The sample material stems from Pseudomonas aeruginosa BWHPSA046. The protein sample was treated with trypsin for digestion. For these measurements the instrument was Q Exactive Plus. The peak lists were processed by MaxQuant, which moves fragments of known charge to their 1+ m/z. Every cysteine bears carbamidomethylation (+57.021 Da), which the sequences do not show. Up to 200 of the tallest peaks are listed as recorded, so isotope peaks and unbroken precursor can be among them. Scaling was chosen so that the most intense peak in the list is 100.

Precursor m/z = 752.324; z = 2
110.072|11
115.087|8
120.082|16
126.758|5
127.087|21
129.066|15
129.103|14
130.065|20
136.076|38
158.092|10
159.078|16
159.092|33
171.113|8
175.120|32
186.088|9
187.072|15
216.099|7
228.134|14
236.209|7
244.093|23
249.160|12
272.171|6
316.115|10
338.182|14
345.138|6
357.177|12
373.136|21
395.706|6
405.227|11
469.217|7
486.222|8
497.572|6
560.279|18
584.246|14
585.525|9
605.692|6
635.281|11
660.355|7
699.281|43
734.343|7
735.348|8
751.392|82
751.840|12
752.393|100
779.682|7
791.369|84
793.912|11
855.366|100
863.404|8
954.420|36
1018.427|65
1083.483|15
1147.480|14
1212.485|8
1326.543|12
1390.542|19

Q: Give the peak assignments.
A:
| m/z | ion |
|---|---|
| 175.120 | y1 +R |
| 469.217 | y3 +FM(+15.99) |
| 584.246 | y4 +D |
| 699.281 | y5 +D |
| 855.366 | y7 +GV |
| 1018.427 | y8 +Y |
| 1147.480 | y9 +E |
| 1390.542 | y12 +GGE |
| 171.113 | b2 +IG |
| 228.134 | b3 +G |
| 357.177 | b4 +E |
| 486.222 | b5 +E |
| 158.092 | y1-NH3 |
| 405.227 | y3-CH4SO |
| 635.281 | y5-CH4SO |
| 734.343 | y6-CH4SO |
| 791.369 | y7-CH4SO |
| 159.078 | internal GE-CO |
| 187.072 | internal GE |
| 244.093 | internal GGE |
| 316.115 | internal GEE |
| 373.136 | internal GGEE |
| 120.082 | immonium F |
| 136.076 | immonium Y |

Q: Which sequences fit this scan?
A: {"IGGEEYGVDDFM(+15.99)R": "near certain, 99%"}